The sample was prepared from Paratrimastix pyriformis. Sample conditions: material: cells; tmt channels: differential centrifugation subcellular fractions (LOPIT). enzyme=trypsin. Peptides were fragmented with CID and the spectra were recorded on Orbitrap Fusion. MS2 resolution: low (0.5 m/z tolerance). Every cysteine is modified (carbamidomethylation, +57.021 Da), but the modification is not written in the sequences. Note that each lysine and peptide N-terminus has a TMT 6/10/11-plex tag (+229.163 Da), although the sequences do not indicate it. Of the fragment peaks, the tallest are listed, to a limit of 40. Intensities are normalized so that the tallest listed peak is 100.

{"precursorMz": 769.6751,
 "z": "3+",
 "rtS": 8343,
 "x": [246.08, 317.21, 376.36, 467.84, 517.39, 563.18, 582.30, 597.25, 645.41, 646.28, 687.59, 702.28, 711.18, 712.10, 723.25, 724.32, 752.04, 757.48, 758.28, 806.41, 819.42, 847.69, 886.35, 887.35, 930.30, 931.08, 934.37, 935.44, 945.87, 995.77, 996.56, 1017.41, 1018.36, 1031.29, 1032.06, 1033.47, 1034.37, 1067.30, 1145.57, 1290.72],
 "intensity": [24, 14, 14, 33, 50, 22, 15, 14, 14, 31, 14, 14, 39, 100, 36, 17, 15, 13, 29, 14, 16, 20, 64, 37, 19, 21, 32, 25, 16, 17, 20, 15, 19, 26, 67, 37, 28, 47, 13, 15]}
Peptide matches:
1. DTSLCGAVEQMYCDMAAR	0.99
Mods: only the fixed ones | Chemical formula: C90[13C]4H152N25[15N]O33S4 | Error: +1.4 ppm | Backbone bonds with an ion: 12 of 17 | Protein match: 60S ribosomal protein L18a (PAPYR_6973, A0ABQ8UL49) | Position in protein: 94-111 | Organism: Paratrimastix pyriformis | Neutral mass: 2306.003 Da | Order taken from the database: D1-L4, G6-A7, E9-Q10
Interpreted peaks: y2 at 246.08 | y3 at 317.21 | b7 2+ at 467.84 | b8 2+ at 517.39 | y5 at 563.18 | b4 at 646.28 | y11 2+ at 687.59 | b11-H2O 2+ at 702.28 | b11 2+ at 711.18 | y6 at 723.25 | y6 isotope at 724.32 | b5 at 806.41 | y7 at 886.35 | y7 isotope at 887.35 | b14 2+ at 930.30 | b7 at 934.37 | b15 2+ at 995.77 | y8 at 1017.41 | b16 2+ at 1031.29 | b8 at 1033.47 | b8 isotope at 1034.37 | b17 2+ at 1067.30